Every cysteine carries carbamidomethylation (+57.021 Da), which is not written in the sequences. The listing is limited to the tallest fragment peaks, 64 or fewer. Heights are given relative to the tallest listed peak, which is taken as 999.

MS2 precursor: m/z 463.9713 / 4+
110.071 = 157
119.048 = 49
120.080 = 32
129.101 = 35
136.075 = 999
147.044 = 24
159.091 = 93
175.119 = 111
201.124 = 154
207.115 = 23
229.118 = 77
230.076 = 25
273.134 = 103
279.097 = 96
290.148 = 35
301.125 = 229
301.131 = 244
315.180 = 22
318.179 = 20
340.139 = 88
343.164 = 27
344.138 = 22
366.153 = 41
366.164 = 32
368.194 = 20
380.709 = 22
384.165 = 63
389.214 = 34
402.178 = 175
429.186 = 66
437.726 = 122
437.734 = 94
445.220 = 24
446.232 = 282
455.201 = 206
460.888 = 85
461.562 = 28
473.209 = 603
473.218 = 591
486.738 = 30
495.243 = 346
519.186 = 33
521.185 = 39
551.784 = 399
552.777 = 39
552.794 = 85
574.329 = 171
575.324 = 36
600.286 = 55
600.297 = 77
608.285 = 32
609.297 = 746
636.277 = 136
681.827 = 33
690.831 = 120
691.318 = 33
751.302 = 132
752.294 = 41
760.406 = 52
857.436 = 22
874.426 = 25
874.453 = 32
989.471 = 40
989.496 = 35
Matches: {"HYTAYDLDNWKGVDR": 0.99}
PTMs: none | Precursor mass error: +1.1 ppm | Intensity explained: 78% | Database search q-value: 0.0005
Peak annotations:
  175.119 y1 +R
  290.148 y2 +D
  389.214 y3 +V
  446.232 y4 +G
  574.329 y5 +K
  760.406 y6 +W
  380.709 y6 2+
  874.453 y7 +N
  437.726 y7 2+
  989.471 y8 +D
  495.243 y8 2+
  551.784 y9 2+ +L
  368.194 y9 3+
  609.297 y10 2+ +D
  690.831 y11 2+ +Y
  460.888 y11 3+
  301.131 b2 +HY
  402.178 b3 +T
  473.218 b4 +A
  636.277 b5 +Y
  751.302 b6 +D
  857.436 y7-NH3
  486.738 y8-NH3 2+
  600.297 y10-H2O 2+
  681.827 y11-H2O 2+
  384.165 b3-H2O
  455.201 b4-H2O
  273.134 a2
  445.220 a4
  608.285 a5
  201.124 internal DL-CO
  229.118 internal DL
  230.076 internal DN
  279.097 internal YD
  315.180 internal WK
  343.164 internal LDN
  110.071 immonium H
  136.075 immonium Y
  159.091 immonium W
  575.324 y5 isotope
  752.294 b6 isotope

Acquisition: Species: Vitis vinifera. Experimental condition: material: leaf apoplastic fluid; extract: apoplastic proteins, methanol/ammonium acetate precipitated, in-gel trypsin digest. Digestion enzyme: trypsin. Instrument | TripleTOF 6600.